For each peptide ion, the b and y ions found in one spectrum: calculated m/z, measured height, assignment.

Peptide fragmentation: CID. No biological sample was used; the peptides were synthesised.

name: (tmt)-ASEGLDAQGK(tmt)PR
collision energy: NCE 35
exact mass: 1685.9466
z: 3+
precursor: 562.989
m/z,Height,Annotation
443.28,999,y6++
802.41,529,b6
708.40,170,b10++
693.88,110,y11++
517.28,80,b3
585.84,70,y9++
756.92,70,b11++
574.30,60,b4
687.39,60,b5
686.45,50,y4
272.17,30,y2
301.21,30,b1
343.73,30,y4++
388.24,30,b2
500.79,30,y7++
873.45,30,b7
407.76,20,y5++
650.36,20,y10++
885.55,20,y6
175.12,10,y1
814.51,10,y5
1001.51,10,b8
END

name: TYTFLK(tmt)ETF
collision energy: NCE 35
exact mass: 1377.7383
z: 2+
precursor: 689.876
m/z,Height,Annotation
607.34,999,b8++
557.82,350,y7++
626.32,140,b5
507.30,130,y6++
753.43,130,y4
556.81,120,b7++
983.58,110,b6
866.52,70,y5
1112.62,70,b7
1013.59,60,y6
1114.63,60,y7
267.13,40,y2
366.17,40,b3
492.29,40,b6++
396.18,30,y3
513.23,30,b4
265.12,20,b2
377.22,20,y4++
433.76,10,y5++
END

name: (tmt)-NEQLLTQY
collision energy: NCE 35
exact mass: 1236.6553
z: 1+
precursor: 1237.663
m/z,Height,Annotation
827.48,999,b5
1056.59,789,b7
714.40,729,b4
928.53,569,b6
601.31,470,b3
473.26,180,b2
END

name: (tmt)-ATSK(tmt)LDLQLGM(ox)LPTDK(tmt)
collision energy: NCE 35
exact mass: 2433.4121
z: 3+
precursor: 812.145
m/z,Height,Annotation
537.83,999,b6++
689.40,959,y4
873.52,789,b12++
658.40,689,b8++
714.94,629,b9++
743.46,559,b10++
816.97,350,b11++
1030.08,340,b15++
376.28,320,y1
1006.54,190,y7
1360.77,160,y10
802.49,100,y5
594.37,90,b7++
1074.66,70,b6
1119.63,70,y8
491.30,50,y2
592.35,50,y3
1315.80,50,b8
423.78,40,b4++
480.32,40,b5++
489.29,40,b3
949.52,40,y6
1067.61,40,y15++
301.21,30,b1
345.21,30,y4++
402.26,30,b2
1187.74,30,b7
846.54,20,b4
922.04,20,b13++
972.57,20,b14++
973.57,20,y13++
1428.88,20,b9
401.75,10,y5++
959.63,10,b5
1017.09,10,y14++
1247.69,10,y9
1485.90,10,b10
1746.02,10,b12
END

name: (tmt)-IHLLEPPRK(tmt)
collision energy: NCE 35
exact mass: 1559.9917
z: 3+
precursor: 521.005
m/z,Height,Annotation
363.74,999,y4++
484.81,470,y6++
835.52,330,b5
609.88,200,y8++
376.28,70,y1
593.40,60,b3
343.25,50,b1
706.48,50,b4
480.31,40,b2
515.32,40,b7++
541.35,40,y7++
315.22,30,y3++
418.27,30,b5++
726.48,30,y4
297.20,20,b3++
353.74,20,b4++
266.69,10,y2++
466.79,10,b6++
END

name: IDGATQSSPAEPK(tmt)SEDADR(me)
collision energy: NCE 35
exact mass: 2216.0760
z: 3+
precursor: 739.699
m/z,Height,Annotation
816.41,999,y13++
729.38,989,y11++
580.81,649,y8++
930.96,569,y15++
880.44,370,y14++
772.89,290,y12++
645.33,140,y9++
994.99,120,y17++
1014.98,120,b18++
1057.48,90,b11
375.20,80,y3
586.28,80,b6
706.30,80,y6
673.32,70,b7
357.18,50,b4
680.85,50,y10++
760.35,50,b8
966.48,50,y16++
1052.50,50,y18++
490.23,40,y4
864.44,40,b15++
928.44,40,b10
458.22,30,b5
799.91,30,b14++
229.12,20,b2
286.14,20,b3
353.65,20,y6++
532.28,20,y7++
619.27,20,y5
756.40,20,b13++
857.40,20,b9
957.47,20,b17++
310.14,10,y5++
END

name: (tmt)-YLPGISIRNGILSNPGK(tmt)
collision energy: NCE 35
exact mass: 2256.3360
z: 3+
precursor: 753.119
m/z,Height,Annotation
876.52,999,y15++
731.42,450,y5
933.06,280,y16++
530.35,250,y3
506.32,230,b2
864.50,220,b14++
393.23,200,b1
1014.61,170,y8
376.28,90,y1
642.88,90,y10++
844.51,90,y6
707.42,80,b11++
644.39,70,y4
742.94,70,y12++
807.48,70,b13++
699.42,60,y11++
773.48,60,b5
565.35,50,b8++
941.54,50,b16++
660.39,40,b4
827.99,40,y14++
860.51,40,b6
433.30,30,y2
622.37,30,b9++
650.88,30,b10++
763.97,30,b12++
799.48,30,y13++
957.59,30,y7
1128.66,30,y9
479.30,20,y7++
913.03,20,b15++
973.59,20,b7
1129.69,20,b8
366.22,10,y5++
603.37,10,b3
1284.76,10,y10
1597.96,10,y13
1728.00,10,b14
END

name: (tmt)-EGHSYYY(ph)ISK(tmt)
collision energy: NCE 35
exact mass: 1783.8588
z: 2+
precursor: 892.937
m/z,Height,Annotation
376.28,999,y1
1145.55,899,y6
1232.58,869,y7
553.29,759,b3
359.21,719,b1
803.39,689,b5
640.33,639,b4
1426.66,639,y9
463.31,599,y2
819.42,599,y4
982.48,579,y5
576.39,549,y3
966.45,440,b6
1369.64,430,y8
685.32,350,y8++
1409.60,350,b9
1322.57,330,b8
1209.48,250,b7
416.23,240,b2
483.73,150,b6++
491.75,90,y5++
616.79,80,y7++
713.83,80,y9++
402.20,30,b5++
605.24,30,b7++
661.79,30,b8++
573.28,20,y6++
END

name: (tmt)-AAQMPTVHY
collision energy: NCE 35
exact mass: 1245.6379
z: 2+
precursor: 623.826
m/z,Height,Annotation
533.29,999,b8++
928.51,909,b7
319.14,380,y2
519.26,200,y4
631.34,190,b4
829.44,170,b6
301.21,140,b1
500.30,110,b3
616.31,70,y5
418.21,40,y3
372.24,20,b2
747.35,20,y6
946.45,20,y8
END

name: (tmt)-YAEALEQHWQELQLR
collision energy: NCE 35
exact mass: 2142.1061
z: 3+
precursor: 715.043
m/z,Height,Annotation
972.53,999,y7
586.30,969,b8++
786.45,779,y6
906.48,679,b6
1034.54,639,b7
555.30,599,y8++
529.35,410,y4
658.39,370,y5
777.43,370,b5
664.35,320,b4
743.37,320,b10++
928.46,280,b13++
807.89,240,b11++
593.31,230,b3
679.34,220,b9++
1109.59,210,y8
775.91,180,y12++
985.00,160,b14++
416.26,120,y3
619.33,110,y9++
864.43,110,b12++
875.95,90,y14++
1171.59,70,b8
288.20,60,y2
486.77,50,y7++
393.23,40,b1
464.27,40,b2
1237.64,40,y9
683.85,30,y10++
840.43,30,y13++
740.39,20,y11++
1366.69,10,y10
END

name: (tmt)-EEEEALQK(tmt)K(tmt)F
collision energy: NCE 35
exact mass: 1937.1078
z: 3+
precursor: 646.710
m/z,Height,Annotation
596.89,999,y6++
790.46,738,y9++
746.34,579,b4
817.38,550,b5
661.42,463,y7++
708.39,463,b8++
725.94,449,y8++
523.34,420,y2
617.30,376,b3
488.26,347,b2
561.38,347,y5++
504.83,333,y4++
930.46,275,b6
359.21,246,b1
440.80,203,y3++
880.60,188,y3
1008.66,130,y4
1058.52,130,b7
1121.74,43,y5
1192.78,29,y6
END

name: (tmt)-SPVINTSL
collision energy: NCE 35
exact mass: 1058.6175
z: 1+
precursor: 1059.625
m/z,Height,Annotation
626.41,999,b4
928.53,999,b7
740.45,909,b5
841.50,859,b6
513.32,719,b3
743.43,579,y7
317.20,130,b1
547.31,40,y5
414.26,20,b2
434.22,20,y4
END

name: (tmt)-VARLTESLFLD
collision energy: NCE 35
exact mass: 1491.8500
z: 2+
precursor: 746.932
m/z,Height,Annotation
623.87,999,b9++
680.41,939,b10++
550.34,160,b8++
1099.67,120,b8
1246.74,110,b9
493.80,60,b7++
450.28,50,b6++
899.55,30,b6
986.58,30,b7
1164.63,30,y10
329.24,20,b1
669.46,20,b4
247.13,10,y2
394.20,10,y3
556.38,10,b3
723.36,10,y6
770.51,10,b5
END

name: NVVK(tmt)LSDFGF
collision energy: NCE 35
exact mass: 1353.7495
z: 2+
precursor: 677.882
m/z,Height,Annotation
595.34,999,b9++
566.83,639,b8++
571.33,350,y8++
985.59,310,b7
670.44,300,b4
783.53,280,b5
870.56,250,b6
1042.58,230,y7
572.24,220,y5
370.18,150,y3
485.20,130,y4
1141.65,120,y8
313.19,80,b3
493.30,80,b7++
685.32,70,y6
435.78,60,b6++
521.79,60,y7++
620.86,50,y9++
1132.66,40,b8
214.12,30,b2
223.11,30,y2
392.27,10,b5++
1189.68,10,b9
END